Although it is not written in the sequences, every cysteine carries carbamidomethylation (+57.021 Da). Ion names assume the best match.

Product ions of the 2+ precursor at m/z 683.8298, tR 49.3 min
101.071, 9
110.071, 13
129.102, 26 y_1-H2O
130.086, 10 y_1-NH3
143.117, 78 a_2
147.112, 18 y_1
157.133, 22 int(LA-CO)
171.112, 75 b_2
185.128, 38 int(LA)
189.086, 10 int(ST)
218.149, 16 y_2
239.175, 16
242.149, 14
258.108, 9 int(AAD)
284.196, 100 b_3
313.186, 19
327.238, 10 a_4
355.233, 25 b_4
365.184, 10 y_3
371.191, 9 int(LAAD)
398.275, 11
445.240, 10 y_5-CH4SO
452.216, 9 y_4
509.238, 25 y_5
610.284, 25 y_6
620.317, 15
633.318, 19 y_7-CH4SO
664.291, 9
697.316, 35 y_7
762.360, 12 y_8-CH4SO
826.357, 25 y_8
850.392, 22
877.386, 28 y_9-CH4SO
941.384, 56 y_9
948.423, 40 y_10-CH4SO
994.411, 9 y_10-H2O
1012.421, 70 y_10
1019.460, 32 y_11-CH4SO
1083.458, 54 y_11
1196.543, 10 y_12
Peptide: GILAADESTGSM[+15.9949]AK
ID confidence: high
PTMs: oxidation on M12
Monoisotopic mass: 1365.6446 Da
Intensity explained: 88%
Cleavages seen: 12 of 13

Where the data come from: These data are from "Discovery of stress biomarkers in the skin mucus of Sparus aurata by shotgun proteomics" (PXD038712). Material from Sparus aurata was analysed. The sample: material: skin mucus; treatment: hypoxia. Peptides were produced with trypsin as the protease. MS used: Q Exactive.